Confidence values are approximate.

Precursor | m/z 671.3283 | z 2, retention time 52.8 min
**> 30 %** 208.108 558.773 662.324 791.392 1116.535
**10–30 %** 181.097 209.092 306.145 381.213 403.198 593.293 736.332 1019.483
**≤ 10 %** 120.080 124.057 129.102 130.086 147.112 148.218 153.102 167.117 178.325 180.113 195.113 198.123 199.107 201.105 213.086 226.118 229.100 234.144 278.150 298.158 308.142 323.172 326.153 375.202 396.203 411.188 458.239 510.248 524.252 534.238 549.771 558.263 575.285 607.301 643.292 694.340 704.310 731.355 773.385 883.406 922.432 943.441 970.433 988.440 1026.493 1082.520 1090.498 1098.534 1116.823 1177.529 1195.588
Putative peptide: QPPPMPTPDFSK
Estimated confidence: 0.99
PTMs: none; Precursor mass error: -1.1 ppm; Share of listed intensity explained: 88%; Bond coverage: 10 of 11; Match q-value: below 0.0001; Neutral mass: 1340.642 Da
Interpreted peaks: {"120.08": "immonium F", "129.10": "y1-H2O", "130.09": "y1-NH3", "147.11": "y1", "167.12": "int(PP-CO)", "181.10": "int(PT-H2O)", "195.11": "int(PP)", "198.12": "a2", "199.11": "int(PT)", "201.11": "int(PM-CO)", "208.11": "b2-H2O", "209.09": "b2-NH3", "213.09": "int(PD)", "226.12": "b2", "229.10": "int(PM)", "234.14": "y2", "306.15": "b3-NH3", "323.17": "b3", "326.15": "int(PPM)", "381.21": "y3", "396.20": "y7++", "403.20": "b4-NH3", "411.19": "int(PTPD)", "510.25": "y9++", "524.25": "int(PPMPT)", "534.24": "b5-NH3", "549.77": "y10-H2O++", "558.77": "y10++", "575.29": "y5-H2O", "593.29": "y5", "607.30": "y11++", "662.32": "parent-H2O++", "694.34": "y6", "731.36": "b7-H2O", "773.39": "y7-H2O", "791.39": "y7", "922.43": "y8", "943.44": "b9-H2O", "1019.48": "y9", "1090.50": "b10-H2O", "1098.53": "y10-H2O", "1116.54": "y10", "1177.53": "b11-H2O", "1195.59": "y11-H2O"}

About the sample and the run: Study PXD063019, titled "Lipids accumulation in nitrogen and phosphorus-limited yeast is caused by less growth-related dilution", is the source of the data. The study's record names Yarrowia lipolytica and Rhodotorula toruloides. Experimental condition: strain: IFO0880; material: cells; method: label-free data-dependent acquisition, Orbitrap Fusion Lumos. enzyme=trypsin. Fragmentation was done with HCD.